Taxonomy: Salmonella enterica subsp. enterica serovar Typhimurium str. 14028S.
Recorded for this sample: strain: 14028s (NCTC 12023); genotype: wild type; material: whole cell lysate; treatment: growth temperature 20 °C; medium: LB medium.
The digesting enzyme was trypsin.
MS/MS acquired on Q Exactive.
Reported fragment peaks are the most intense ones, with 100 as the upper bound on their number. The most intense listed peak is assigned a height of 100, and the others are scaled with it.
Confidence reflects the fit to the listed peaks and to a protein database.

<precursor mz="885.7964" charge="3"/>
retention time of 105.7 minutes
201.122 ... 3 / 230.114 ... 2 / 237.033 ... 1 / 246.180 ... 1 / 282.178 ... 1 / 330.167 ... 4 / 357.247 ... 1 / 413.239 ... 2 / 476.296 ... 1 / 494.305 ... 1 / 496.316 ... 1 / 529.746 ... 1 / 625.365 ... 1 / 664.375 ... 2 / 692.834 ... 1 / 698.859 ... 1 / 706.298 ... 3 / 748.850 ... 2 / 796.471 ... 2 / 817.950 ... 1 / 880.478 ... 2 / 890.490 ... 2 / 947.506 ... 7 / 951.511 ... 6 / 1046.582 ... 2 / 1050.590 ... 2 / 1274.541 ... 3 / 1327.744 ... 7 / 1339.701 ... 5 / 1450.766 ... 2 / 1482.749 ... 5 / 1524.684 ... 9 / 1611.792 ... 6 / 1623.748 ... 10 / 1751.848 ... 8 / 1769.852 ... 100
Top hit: IGIESC(+57.02)LTSNIQTSTVASLADHPLK
Posterior probability: 90%
Share of listed intensity explained: 11%
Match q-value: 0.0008
Observed mass: 2654.367 Da
Order not shown by the fragments: I1-E4, S5-Q12, T13-T15, S18-D21, P23-K25
Peak identities: y3 357.247, b4 413.239, y4-H2O 476.296, y4 494.305, y8 880.478, y9 951.511, y10 1050.590, y13 1339.701, y14-NH3 1450.766
Apparently also in the isolation window: SLELPAIVGTGSVTAQVK (2+), giving b2 201.122, y2 246.180, y9 890.490, y10 947.506, y11 1046.582, y14 1327.744